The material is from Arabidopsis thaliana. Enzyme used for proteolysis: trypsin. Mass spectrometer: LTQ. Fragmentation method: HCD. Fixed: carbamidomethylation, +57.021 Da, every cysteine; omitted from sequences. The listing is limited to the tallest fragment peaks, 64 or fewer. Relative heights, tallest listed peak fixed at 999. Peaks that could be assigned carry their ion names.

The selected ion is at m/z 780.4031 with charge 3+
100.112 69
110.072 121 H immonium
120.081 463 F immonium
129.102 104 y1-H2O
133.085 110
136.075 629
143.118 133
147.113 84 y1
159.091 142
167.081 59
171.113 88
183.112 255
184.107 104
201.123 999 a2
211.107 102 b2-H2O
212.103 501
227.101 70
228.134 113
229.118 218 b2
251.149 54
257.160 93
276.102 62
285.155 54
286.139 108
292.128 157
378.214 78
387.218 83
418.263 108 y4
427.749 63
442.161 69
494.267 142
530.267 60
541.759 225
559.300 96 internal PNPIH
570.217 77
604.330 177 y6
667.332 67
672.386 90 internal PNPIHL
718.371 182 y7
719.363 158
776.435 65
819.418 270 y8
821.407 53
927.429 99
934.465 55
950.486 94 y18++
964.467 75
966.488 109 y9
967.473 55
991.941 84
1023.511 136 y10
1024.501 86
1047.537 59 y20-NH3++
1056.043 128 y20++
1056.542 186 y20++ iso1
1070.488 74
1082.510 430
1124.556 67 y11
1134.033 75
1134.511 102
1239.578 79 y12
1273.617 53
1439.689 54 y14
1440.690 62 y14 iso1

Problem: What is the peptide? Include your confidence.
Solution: EVPNPIHLTVDTGFTNGEGTIK [99%]
Likely co-fragmented peptide: AGYYDIGIGAGVESMSTDHIPGGGFHGSNPR (4+, m/z 780.61): 292.13 [b3] | 530.27 [y5] | 570.22 [b5] | 1082.51 [y11]